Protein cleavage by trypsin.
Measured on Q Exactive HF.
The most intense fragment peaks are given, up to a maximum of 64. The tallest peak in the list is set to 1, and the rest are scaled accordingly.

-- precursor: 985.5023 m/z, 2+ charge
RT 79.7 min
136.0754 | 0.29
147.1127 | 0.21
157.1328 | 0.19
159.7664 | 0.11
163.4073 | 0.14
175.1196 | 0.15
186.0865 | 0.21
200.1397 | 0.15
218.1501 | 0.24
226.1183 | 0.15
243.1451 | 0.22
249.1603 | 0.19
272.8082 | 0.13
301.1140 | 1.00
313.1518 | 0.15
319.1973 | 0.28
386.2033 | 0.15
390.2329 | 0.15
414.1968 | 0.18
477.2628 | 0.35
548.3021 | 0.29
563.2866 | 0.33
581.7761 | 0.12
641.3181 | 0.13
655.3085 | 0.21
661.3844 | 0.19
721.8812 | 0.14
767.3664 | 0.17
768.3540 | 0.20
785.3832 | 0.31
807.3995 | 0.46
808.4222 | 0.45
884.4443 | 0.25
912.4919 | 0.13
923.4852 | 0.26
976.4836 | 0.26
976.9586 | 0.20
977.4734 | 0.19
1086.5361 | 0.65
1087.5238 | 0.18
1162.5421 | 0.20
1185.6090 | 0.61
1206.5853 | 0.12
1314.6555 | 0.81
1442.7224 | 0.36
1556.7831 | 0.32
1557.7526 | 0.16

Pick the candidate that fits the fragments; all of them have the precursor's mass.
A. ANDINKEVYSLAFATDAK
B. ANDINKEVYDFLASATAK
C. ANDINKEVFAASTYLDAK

B = ANDINKEVYDFLASATAK. Ion matches (b and y): 13 for A, 21 for B and 12 for C.

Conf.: probable, 90%
Identified fragments: 136.0754: imm(Y), 147.1127: y1, 186.0865: b2, 200.1397: y2-H2O, 218.1501: y2, 243.1451: internal NK, 301.1140: b3, 319.1973: y3, 386.2033: a4, 390.2329: y4, 414.1968: b4, 477.2628: y5, 548.3021: y6, 581.7761: b10++, 655.3085: b11++, 661.3844: y7, 721.8812: y13++, 767.3664: b7-H2O, 768.3540: b7-NH3, 785.3832: b7, 884.4443: b8, 923.4852: y9, 976.4836: precursor-H2O++, 1086.5361: y10, 1162.5421: b10, 1185.6090: y11, 1314.6555: y12, 1556.7831: y14